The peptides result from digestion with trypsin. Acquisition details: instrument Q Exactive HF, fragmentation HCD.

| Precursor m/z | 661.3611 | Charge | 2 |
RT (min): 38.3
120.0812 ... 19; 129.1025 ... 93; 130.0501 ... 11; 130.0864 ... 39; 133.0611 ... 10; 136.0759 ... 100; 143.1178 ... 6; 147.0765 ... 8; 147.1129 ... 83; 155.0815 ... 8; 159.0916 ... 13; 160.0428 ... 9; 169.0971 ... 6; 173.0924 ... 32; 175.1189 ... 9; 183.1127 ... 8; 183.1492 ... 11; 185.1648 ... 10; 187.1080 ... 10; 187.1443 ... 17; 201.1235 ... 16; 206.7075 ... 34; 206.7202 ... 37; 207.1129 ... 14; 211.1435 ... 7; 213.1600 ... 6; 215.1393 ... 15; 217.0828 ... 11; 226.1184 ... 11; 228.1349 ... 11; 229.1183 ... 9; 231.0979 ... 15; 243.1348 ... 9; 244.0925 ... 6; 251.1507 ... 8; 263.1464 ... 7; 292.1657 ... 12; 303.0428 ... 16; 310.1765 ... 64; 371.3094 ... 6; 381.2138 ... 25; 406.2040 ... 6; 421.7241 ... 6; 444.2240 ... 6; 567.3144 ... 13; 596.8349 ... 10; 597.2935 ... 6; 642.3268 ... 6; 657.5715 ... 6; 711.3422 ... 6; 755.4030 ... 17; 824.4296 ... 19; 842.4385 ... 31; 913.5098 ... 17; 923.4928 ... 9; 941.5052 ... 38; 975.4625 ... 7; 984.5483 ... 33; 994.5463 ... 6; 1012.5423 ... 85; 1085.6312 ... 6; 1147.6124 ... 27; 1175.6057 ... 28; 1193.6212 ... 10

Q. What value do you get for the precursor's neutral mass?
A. It is 1320.708 Da, since (m/z − 1.00728) × 2 gives that value.

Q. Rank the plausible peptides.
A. EERNLLSVAYK, probability 99%

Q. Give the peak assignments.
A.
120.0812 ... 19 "unassigned"; 129.1025 ... 93 "y(1)-H2O"; 130.0501 ... 11 "unassigned"; 130.0864 ... 39 "y(1)-NH3"; 133.0611 ... 10 "unassigned"; 136.0759 ... 100 "imm(Y)"; 143.1178 ... 6 "unassigned"; 147.0765 ... 8 "unassigned"; 147.1129 ... 83 "y(1)"; 155.0815 ... 8 "unassigned"; 159.0916 ... 13 "unassigned"; 160.0428 ... 9 "unassigned"; 169.0971 ... 6 "int(SV-H2O)"; 173.0924 ... 32 "unassigned"; 175.1189 ... 9 "unassigned"; 183.1127 ... 8 "int(LS-H2O)"; 183.1492 ... 11 "unassigned"; 185.1648 ... 10 "unassigned"; 187.1080 ... 10 "int(SV)"; 187.1443 ... 17 "unassigned"; 201.1235 ... 16 "int(LS)"; 206.7075 ... 34 "unassigned"; 206.7202 ... 37 "unassigned"; 207.1129 ... 14 "unassigned"; 211.1435 ... 7 "unassigned"; 213.1600 ... 6 "unassigned"; 215.1393 ... 15 "unassigned"; 217.0828 ... 11 "unassigned"; 226.1184 ... 11 "unassigned"; 228.1349 ... 11 "int(NL)"; 229.1183 ... 9 "unassigned"; 231.0979 ... 15 "a(2)"; 243.1348 ... 9 "unassigned"; 244.0925 ... 6 "unassigned"; 251.1507 ... 8 "unassigned"; 263.1464 ... 7 "unassigned"; 292.1657 ... 12 "y(2)-H2O"; 303.0428 ... 16 "unassigned"; 310.1765 ... 64 "y(2)"; 371.3094 ... 6 "unassigned"; 381.2138 ... 25 "y(3)"; 406.2040 ... 6 "unassigned"; 421.7241 ... 6 "b(7)++"; 444.2240 ... 6 "unassigned"; 567.3144 ... 13 "y(5)"; 596.8349 ... 10 "y(10)++"; 597.2935 ... 6 "unassigned"; 642.3268 ... 6 "b(5)"; 657.5715 ... 6 "unassigned"; 711.3422 ... 6 "unassigned"; 755.4030 ... 17 "b(6)"; 824.4296 ... 19 "b(7)-H2O"; 842.4385 ... 31 "b(7)"; 913.5098 ... 17 "a(8)"; 923.4928 ... 9 "b(8)-H2O"; 941.5052 ... 38 "b(8)"; 975.4625 ... 7 "unassigned"; 984.5483 ... 33 "a(9)"; 994.5463 ... 6 "unassigned"; 1012.5423 ... 85 "b(9)"; 1085.6312 ... 6 "unassigned"; 1147.6124 ... 27 "a(10)"; 1175.6057 ... 28 "b(10)"; 1193.6212 ... 10 "unassigned"

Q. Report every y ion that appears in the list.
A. y1, y2, y3, y5 and y10.

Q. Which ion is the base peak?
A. m/z 136.0759: imm(Y), the immonium ion of tyrosine.

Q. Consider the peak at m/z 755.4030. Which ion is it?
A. The annotation at m/z 755.4030 is b(6), which stands for the first 6 residues (EERNLL), charge 1+.

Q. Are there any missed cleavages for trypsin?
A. 1 missed, following R3.